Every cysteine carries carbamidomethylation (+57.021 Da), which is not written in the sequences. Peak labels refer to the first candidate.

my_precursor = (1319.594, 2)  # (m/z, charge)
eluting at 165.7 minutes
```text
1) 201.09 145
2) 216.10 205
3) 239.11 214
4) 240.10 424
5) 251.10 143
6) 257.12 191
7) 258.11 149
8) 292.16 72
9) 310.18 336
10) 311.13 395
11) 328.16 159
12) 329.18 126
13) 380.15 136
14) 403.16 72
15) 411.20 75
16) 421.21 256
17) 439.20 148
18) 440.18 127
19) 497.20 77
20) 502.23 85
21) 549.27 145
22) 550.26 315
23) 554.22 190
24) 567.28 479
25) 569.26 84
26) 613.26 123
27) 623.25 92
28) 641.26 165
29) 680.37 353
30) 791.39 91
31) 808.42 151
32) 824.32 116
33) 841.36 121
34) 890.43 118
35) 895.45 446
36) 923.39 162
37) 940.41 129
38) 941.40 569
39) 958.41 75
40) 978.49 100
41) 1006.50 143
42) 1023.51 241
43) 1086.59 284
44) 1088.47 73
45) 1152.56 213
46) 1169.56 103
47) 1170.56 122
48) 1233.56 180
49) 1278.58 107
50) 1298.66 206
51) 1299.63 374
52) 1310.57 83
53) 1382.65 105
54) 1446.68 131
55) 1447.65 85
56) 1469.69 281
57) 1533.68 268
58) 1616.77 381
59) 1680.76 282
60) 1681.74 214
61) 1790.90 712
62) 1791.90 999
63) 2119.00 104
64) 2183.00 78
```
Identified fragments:
310.18  y2
567.28  y4
680.37  y5
808.42  y6
895.45  y7
1023.51  y8
1152.56  y9
1299.63  y10
1446.68  y11
1533.68  y12
1680.76  y13
890.43  y14^2
257.12  b2
328.16  b3
958.41  b10
292.16  y2-18
421.21  y3-18
549.27  y4-18
550.26  y4-17
791.39  y6-17
1006.50  y8-17
1469.69  y12-64
1616.77  y13-64
239.11  b2-18
240.10  b2-17
311.13  b3-17
439.20  b4-18
440.18  b4-17
497.20  b5-17
554.22  b6-17
641.26  b7-17
841.36  b9-18
940.41  b10-18
941.40  b10-17
1088.47  b11-17
1310.57  precursor-18^2
201.09  AE internal
216.10  QS internal
258.11  EQ internal
329.18  SQI internal
Peptide candidates:
#1 QQAEGGSSNVFSM(ox)FEQSQIQEYK (confidence 99%)
Modifications: oxidation on M13; Formula: C112H168N30O42S; Theoretical neutral mass: 2637.1653 Da; Intensity explained: 66%; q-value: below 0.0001; From protein: Myosin regulatory light chain 2, skeletal muscle isoform B (mylpfb, Q66I73); Location: 10-32; Organism: Danio rerio; Order not fixed by the main ion series: E4-N9, Q20-E21, Y22-K23

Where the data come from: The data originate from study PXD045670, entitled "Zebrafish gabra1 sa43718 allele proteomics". Organism of origin: Danio rerio. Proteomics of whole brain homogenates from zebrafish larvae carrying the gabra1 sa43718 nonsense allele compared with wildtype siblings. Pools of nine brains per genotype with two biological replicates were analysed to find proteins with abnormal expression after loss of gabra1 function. Sample details: material: whole brain homogenate. The enzyme used for digestion was trypsin. Spectrometer: Q Exactive.